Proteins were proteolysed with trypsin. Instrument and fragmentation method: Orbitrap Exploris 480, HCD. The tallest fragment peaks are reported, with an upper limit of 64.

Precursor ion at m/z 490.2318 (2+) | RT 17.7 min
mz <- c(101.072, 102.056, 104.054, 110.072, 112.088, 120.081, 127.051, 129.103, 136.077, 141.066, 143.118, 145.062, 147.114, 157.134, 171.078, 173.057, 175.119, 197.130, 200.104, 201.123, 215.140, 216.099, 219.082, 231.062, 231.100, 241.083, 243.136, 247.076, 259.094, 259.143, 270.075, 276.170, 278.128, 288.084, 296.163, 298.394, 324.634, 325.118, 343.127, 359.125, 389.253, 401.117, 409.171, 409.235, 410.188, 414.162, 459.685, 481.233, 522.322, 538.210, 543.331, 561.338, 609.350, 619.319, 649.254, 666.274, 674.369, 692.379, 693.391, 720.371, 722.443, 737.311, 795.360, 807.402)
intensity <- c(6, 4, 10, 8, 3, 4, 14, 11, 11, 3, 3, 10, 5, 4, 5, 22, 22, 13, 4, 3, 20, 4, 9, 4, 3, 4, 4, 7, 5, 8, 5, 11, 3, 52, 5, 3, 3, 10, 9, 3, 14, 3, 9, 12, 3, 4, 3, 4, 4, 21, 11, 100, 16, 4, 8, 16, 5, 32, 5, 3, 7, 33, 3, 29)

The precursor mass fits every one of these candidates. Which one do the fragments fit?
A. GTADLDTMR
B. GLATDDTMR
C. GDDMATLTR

C - GDDMATLTR.

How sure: 99%
Labelled peaks:
104.05 → immonium M
112.09 → immonium R-NH3
145.06 → a2
173.06 → b2
175.12 → y1
197.13 → TL-H2O internal
215.14 → TL internal
219.08 → DM-CO internal
231.06 → DD internal
247.08 → DM internal
259.14 → y2-NH3
270.08 → b3-H2O
276.17 → y2
288.08 → b3
389.25 → y3
401.12 → b4-H2O
543.33 → y5-H2O
561.34 → y5
674.37 → y6-H2O
692.38 → y6
807.40 → y7